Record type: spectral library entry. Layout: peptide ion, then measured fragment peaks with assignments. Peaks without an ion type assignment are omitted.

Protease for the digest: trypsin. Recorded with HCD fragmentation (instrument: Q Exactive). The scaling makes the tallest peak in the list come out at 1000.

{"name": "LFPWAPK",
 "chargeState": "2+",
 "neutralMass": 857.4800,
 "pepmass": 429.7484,
 "peakList": {"70.066": [225, "P immonium"], "84.081": [103, "K-NH3 immonium"], "86.097": [1000, "L/I immonium"], "120.081": [667, "F immonium"], "129.102": [103, "y1-H2O+"], "130.086": [38, "y1-NH3+"], "141.102": [17, "internal AP-CO"], "147.113": [91, "y1+"], "159.092": [21, "W immonium"], "169.097": [24, "internal AP"], "226.154": [34, "y2-H2O+"], "233.165": [411, "a2+"], "243.146": [15, "b2-H2O+"], "244.165": [201, "y2+"], "256.144": [45, "internal PW-CO"], "261.159": [112, "b2+"], "284.139": [132, "internal PW"], "299.671": [143, "y5++"], "315.202": [117, "y3+"], "355.176": [124, "internal PWA"], "501.281": [26, "y4+"], "598.334": [93, "y5+"]}}
Assignment confidence: fairly high, 95%

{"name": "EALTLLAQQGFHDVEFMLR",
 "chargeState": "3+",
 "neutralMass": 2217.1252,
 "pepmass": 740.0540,
 "peakList": {"157.133": [306, "internal AL-CO"], "158.092": [89, "y1-NH3+"], "173.092": [588, "a2+"], "175.119": [750, "y1+"], "183.077": [414, "b2-H2O+"], "185.128": [282, "internal AL"], "187.144": [506, "internal LT-CO"], "197.128": [560, "internal LT-H2O"], "199.180": [374, "internal LL-CO"], "200.103": [317, "internal AQ"], "201.087": [1000, "b2+"], "201.123": [109, "internal VE-CO"], "215.139": [655, "internal LT"], "227.176": [91, "internal LL"], "229.118": [88, "internal VE"], "286.178": [76, "a3+"], "288.203": [75, "y2+"], "296.160": [141, "b3-H2O+"], "313.187": [100, "internal LAQ"], "314.170": [144, "b3+"], "397.208": [625, "b4-H2O+"], "415.219": [74, "b4+"], "419.242": [115, "y3+"], "510.293": [150, "b5-H2O+"], "566.312": [429, "y4+"], "695.355": [141, "y5+"], "744.855": [98, "y12-H2O++"], "745.354": [339, "y12-NH3++"], "789.375": [90, "y13++"], "794.424": [287, "y6+"], "909.446": [345, "y7+"], "1046.505": [153, "y8+"], "1250.602": [250, "y10+"], "1378.666": [113, "y11+"]}}
Assignment confidence: high, 99%

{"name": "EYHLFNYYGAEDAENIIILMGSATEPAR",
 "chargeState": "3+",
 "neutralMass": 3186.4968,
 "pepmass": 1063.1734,
 "peakList": {"226.082": [64, "internal EN-H2O"], "227.066": [35, "internal ED-H2O"], "227.175": [87, "internal II"], "228.134": [77, "internal NI"], "244.092": [109, "internal EN"], "245.077": [53, "internal ED"], "258.108": [52, "internal GAE"], "297.119": [36, "internal AEN-H2O"], "298.103": [75, "internal AED-H2O"], "315.129": [117, "internal AEN"], "316.114": [92, "internal AED"], "326.182": [172, "y3-NH3+"], "341.218": [41, "internal NII"], "343.208": [636, "y3+"], "357.176": [53, "internal ENI"], "373.134": [64, "internal GAED"], "412.162": [88, "b3-H2O+"], "430.175": [162, "b3+"], "472.251": [182, "y4+"], "543.257": [104, "b4+"], "573.299": [213, "y5+"], "644.336": [211, "y6+"], "690.322": [69, "b5+"], "731.367": [299, "y7+"], "751.814": [61, "b12++"], "752.314": [64, "b12++ isotope"], "770.378": [54, "y8-H2O+"], "778.827": [37, "b13-NH3++"], "786.355": [52, "b6-H2O+"], "787.335": [50, "b13++"], "788.389": [1000, "y8+"], "804.366": [87, "b6+"], "851.854": [83, "b14++"], "900.367": [67, "b15-NH3++"], "901.416": [50, "y9-H2O+"], "908.876": [111, "b15++"], "919.430": [642, "y9+"], "949.421": [54, "b7-H2O+"], "956.411": [80, "b16-H2O++"], "956.911": [129, "b16-NH3++"], "965.417": [212, "b16++"], "1021.960": [39, "b17++"], "1022.459": [62, "b17++ isotope"], "1032.514": [431, "y10+"], "1130.495": [134, "b8+"], "1145.597": [389, "y11+"], "1187.517": [51, "b9+"], "1258.550": [71, "b10+"], "1258.681": [339, "y12+"], "1387.588": [91, "b11+"], "1502.626": [54, "b12+"]}}
Assignment confidence: high, 99%

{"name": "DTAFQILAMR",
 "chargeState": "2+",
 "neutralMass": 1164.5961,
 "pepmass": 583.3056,
 "peakList": {"84.045": [109, "Q-NH3 immonium"], "86.097": [1000, "L/I immonium"], "88.040": [51, "a1+"], "101.071": [78, "Q immonium"], "104.053": [71, "M immonium"], "120.081": [702, "F immonium"], "158.093": [32, "y1-NH3+"], "175.119": [160, "y1+"], "189.087": [59, "a2+"], "199.071": [173, "b2-H2O+"], "199.180": [93, "internal IL-CO"], "217.082": [45, "b2+"], "227.176": [39, "internal IL"], "270.108": [134, "b3-H2O+"], "276.134": [46, "internal FQ"], "288.119": [63, "b3+"], "377.194": [48, "y3+"], "490.280": [81, "y4+"], "603.365": [85, "y5+"], "731.422": [98, "y6+"], "878.491": [52, "y7+"]}}
Assignment confidence: high, 99%